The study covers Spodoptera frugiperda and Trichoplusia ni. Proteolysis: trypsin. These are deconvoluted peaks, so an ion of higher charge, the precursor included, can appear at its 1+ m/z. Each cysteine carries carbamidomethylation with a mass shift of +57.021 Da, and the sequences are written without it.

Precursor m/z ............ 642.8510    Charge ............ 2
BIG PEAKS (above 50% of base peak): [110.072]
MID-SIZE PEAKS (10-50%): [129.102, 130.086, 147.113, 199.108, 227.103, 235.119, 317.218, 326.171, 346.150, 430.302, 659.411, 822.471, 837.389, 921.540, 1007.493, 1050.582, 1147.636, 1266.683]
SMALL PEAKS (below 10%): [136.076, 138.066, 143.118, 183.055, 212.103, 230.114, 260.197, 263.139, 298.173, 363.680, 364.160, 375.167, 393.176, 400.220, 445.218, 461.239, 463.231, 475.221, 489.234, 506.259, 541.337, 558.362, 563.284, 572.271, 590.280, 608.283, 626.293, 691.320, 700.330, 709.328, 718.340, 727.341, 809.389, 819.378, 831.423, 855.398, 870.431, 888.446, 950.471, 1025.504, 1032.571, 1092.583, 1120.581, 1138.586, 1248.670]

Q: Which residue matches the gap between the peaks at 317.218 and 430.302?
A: The difference is 113.084, which corresponds to leucine or isoleucine (L/I), residue mass 113.084.

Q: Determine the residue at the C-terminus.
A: K = lysine.

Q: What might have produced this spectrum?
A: HPEVYTQLGIK, 0.99

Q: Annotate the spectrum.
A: immonium H (110.072); y1-H2O+ (129.102); y1-NH3+ (130.086); immonium Y (136.076); y1+ (147.113); int. PE-CO (199.108); int. TQ-H2O (212.103); int. PE (227.103); int. TQ (230.114); b2+ (235.119); y2+ (260.197); int. VY (263.139); y3+ (317.218); int. PEV (326.171); b3-H2O+ (346.150); b3+ (364.160); int. YTQ-H2O (375.167); int. YTQ (393.176); int. TQLG (400.220); y4+ (430.302); b4-H2O+ (445.218); b4+ (463.231); int. PEVY (489.234); int. YTQL (506.259); y5-NH3+ (541.337); y5+ (558.362); int. PEVYT (590.280); b5-H2O+ (608.283); b5+ (626.293); y6+ (659.411); b6-H2O+ (709.328); int. PEVYTQ (718.340); b6+ (727.341); y7+ (822.471); b7-H2O+ (837.389); b7+ (855.398); y8+ (921.540); b8-H2O+ (950.471); b9-H2O+ (1007.493); b9+ (1025.504); y9-H2O+ (1032.571); y9+ (1050.582); b10-H2O+ (1120.581); b10+ (1138.586); y10+ (1147.636)